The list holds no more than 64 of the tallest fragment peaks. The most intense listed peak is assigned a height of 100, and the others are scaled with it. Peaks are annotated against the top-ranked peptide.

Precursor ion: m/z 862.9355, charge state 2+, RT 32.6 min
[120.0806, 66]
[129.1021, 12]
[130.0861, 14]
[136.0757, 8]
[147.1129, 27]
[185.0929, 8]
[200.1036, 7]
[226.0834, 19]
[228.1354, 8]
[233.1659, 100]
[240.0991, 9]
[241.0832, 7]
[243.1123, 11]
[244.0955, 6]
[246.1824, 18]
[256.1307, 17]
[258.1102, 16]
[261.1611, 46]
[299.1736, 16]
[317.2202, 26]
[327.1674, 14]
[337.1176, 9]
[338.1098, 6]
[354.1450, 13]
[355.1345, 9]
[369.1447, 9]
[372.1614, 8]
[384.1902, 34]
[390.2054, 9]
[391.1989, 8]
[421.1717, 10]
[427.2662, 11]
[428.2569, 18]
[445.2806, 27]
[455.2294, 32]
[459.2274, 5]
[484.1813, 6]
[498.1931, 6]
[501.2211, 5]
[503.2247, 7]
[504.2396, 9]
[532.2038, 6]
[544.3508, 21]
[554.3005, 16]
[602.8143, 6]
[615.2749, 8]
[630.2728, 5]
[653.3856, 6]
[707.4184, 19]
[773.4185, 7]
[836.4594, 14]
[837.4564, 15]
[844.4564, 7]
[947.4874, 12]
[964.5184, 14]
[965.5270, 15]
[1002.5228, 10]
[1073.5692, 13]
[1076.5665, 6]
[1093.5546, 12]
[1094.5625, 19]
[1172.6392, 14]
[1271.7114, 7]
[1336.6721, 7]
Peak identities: 147.1129 is y1, 246.1824 is y2, 317.2202 is y3, 445.2806 is y4, 544.3508 is y5, 707.4184 is y6, 836.4594 is y7, 964.5184 is y8, 1093.5546 is y9, 261.1611 is b2, 390.2054 is b3, 504.2396 is b4, 129.1021 is y1-H2O, 130.0861 is y1-NH3, 427.2662 is y4-H2O, 428.2569 is y4-NH3, 947.4874 is y8-NH3, 615.2749 is b5-NH3, 233.1659 is a2, 200.1036 is internal-QA, 226.0834 is internal-EN-H2O, 228.1354 is internal-VQ, 240.0991 is internal-QE-H2O, 243.1123 is internal-NQ, 244.0955 is internal-EN, 258.1102 is internal-QE, 299.1736 is internal-VQA, 391.1989 is internal-YVQ, 421.1717 is internal-QEY, 120.0806 is immonium F, 136.0757 is immonium Y, 837.4564 is y7+i, 965.5270 is y8+i
Top candidate: FLENQEQEYVQAVK, firm
Modified residues: none | Molecular formula: C77H117N19O26 | Monoisotopic mass: 1723.8417 Da | Precursor error: +8.5 ppm | Cleavages seen: 12 of 13 | Source protein: Annexin A1 (Anxa1, P10107) | Protein positions: 13-26 | Species: Mus musculus

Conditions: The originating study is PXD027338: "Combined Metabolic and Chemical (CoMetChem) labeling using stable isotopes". Source species: Mus musculus. Sample conditions: strain: RAW 264.7; material: histones from macrophage cell nuclei; extract: acid extraction, chemical acetylation with 13C4,D6-acetic anhydride, tryptic digest; method: nano-LC-MS/MS, Orbitrap, DDA with inclusion list. Proteins were proteolysed with trypsin. Fragmentation | HCD.